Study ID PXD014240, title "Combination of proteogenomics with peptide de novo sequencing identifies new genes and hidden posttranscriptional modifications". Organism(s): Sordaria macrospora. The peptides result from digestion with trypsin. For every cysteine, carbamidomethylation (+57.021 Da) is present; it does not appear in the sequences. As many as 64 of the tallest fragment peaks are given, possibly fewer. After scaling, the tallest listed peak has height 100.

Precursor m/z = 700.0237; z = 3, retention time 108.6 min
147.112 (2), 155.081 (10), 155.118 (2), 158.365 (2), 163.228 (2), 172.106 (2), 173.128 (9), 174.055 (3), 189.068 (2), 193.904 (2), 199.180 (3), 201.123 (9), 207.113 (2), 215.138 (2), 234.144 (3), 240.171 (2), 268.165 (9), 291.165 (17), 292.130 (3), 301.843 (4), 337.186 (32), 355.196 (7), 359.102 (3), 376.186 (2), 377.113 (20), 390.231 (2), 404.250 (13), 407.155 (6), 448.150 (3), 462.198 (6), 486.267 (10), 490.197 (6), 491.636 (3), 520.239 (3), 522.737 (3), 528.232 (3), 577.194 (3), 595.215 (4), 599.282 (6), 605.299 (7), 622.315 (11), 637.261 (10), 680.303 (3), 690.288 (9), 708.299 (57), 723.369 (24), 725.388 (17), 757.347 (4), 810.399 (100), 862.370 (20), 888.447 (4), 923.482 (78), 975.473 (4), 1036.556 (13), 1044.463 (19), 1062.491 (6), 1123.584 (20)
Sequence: CTDIFAPGLSILSTW[Dioxidation]IGSK - highly likely, 90%
Modified residues: dioxidation on W15 | Calculated monoisotopic mass: 2097.0452 Da | Error: +1.9 ppm | Bonds covered: 15 of 18 | Taxon: Sordaria macrospora | Stretches of unproven order: C1-D3, P7-G8
Peaks accounted for: [(810.399, "y7"), (923.482, "y8"), (708.299, "b6"), (723.369, "y6"), (862.370, "b8"), (1123.584, "y10"), (377.113, "b3"), (1044.463, "b10-H2O"), (291.165, "y3"), (404.250, "y4"), (1036.556, "y9"), (622.315, "y5"), (637.261, "b5"), (155.081, "int(PG)"), (268.165, "int(PGL)"), (201.123, "int(LS)"), (690.288, "b6-H2O"), (173.128, "int(LS-CO)"), (605.299, "y5-NH3"), (355.196, "int(PGLS)"), (462.198, "a4"), (407.155, "int(STW[Dioxidation])"), (1062.491, "b10"), (490.197, "b4"), (975.473, "b9"), (520.239, "int(LSTW[Dioxidation])"), (680.303, "a6"), (359.102, "b3-H2O"), (234.144, "y2"), (376.186, "int(DIF)"), (147.112, "y1")]